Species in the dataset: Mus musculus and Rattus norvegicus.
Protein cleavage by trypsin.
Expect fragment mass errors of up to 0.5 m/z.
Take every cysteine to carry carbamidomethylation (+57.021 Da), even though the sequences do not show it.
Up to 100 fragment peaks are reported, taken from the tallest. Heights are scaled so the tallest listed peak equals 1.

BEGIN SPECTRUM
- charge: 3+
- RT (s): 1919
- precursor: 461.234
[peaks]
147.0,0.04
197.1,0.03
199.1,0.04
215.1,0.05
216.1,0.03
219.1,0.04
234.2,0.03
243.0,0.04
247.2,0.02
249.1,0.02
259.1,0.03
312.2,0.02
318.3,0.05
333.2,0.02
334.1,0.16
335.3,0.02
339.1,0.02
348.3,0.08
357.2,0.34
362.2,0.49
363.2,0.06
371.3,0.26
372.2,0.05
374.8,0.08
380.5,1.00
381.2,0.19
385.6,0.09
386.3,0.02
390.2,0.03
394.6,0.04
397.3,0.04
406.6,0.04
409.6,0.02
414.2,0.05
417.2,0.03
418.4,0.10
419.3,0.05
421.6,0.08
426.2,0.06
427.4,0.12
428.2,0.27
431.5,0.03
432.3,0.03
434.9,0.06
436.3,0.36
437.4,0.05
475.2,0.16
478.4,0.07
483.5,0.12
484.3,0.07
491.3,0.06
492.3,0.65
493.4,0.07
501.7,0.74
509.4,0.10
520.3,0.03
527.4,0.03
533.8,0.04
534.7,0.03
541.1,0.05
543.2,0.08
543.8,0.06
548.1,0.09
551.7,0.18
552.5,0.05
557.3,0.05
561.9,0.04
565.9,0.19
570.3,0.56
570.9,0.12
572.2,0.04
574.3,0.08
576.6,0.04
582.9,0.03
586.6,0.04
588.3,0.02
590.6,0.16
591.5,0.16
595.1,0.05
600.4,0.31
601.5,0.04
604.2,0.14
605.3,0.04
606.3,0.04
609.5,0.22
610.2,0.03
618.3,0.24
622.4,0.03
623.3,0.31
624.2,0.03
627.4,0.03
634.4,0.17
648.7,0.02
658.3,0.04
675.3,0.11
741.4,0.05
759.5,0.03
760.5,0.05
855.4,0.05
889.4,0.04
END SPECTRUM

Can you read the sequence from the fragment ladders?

The precursor at m/z 461.234 with charge 3+ has a neutral mass of 1380.680 Da.

From a start of water plus a proton (19.018), the y ions read from the C-terminal end:
y1 147.0: +128.0 = K/Q
y2 234.2: +87.2 = S
y3 381.2: +147.0 = F
y4 509.4: +128.2 = K/Q
y5 623.3: +113.9 = N
y6 760.5: +137.2 = H
y7 889.4: +128.9 = E
Subtracting the last y ion from MH+: 492.3 = unidentified residues

b series (read from the N-terminus; start 1.007, a proton):
b? 622.4: +621.4 = unidentified residues
b? 759.5: +137.1 = H

Reading, N- to C-terminus: (492.3 Da)EHN(K/Q)FS(K/Q) (unresolved stretches are given as masses).

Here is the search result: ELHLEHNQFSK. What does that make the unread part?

492.3: ELHL, 492.270 by calculation
Whole peptide: calculated 1380.679 Da, measured 1380.680.

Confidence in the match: almost certain
Peak identities: y8(2+) or b8(2+) = 501.7 | b8-H2O(2+) or y4-NH3 = 492.3 | y9(2+) = 570.3 | b3-H2O = 362.2 | y5 = 623.3 | b7-H2O(2+) = 428.2 | b6-H2O(2+) = 371.3 | b10-H2O(2+) = 609.5 | b9-H2O(2+) = 565.9 | y3 = 381.2 | b4-H2O = 475.2 | y10(3+) = 418.4 | y4 = 509.4 | y6 = 760.5 | y7 = 889.4 | y1 = 147.0 | y2 = 234.2 | y5 isotope = 624.2 | b6 = 759.5 | b5 = 622.4